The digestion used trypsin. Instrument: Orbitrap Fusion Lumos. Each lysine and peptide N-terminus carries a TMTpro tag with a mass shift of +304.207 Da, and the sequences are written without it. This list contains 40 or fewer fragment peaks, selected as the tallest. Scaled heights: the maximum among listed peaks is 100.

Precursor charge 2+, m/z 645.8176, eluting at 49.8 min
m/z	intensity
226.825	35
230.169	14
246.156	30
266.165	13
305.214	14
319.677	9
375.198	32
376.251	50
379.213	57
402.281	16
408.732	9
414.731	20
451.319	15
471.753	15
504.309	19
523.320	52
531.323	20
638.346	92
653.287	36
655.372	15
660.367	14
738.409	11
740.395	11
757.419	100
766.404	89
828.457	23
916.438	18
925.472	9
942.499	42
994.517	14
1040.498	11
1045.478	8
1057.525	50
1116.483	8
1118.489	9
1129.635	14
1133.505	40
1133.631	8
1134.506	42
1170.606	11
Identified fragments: 246.16 [y2 +AR], 375.20 [y3 +E], 653.29 [y5 +YD], 523.32 [b2 +FA], 638.35 [b3 +D], 916.44 [b5 +YD], 1045.48 [b6 +E], 305.21 [tag ion]
ID: FADYDEAR, 98%
Mods: only the fixed ones; Elemental formula: C51[13C]7H84N12[15N]2O19; Calculated monoisotopic mass: 1289.6213 Da; Precursor error: -0.5 ppm; Bond coverage: 4 of 7; Observed mass: 1289.621 Da; Order not fixed by the main ion series: F1-A2, Y4-D5, A7-R8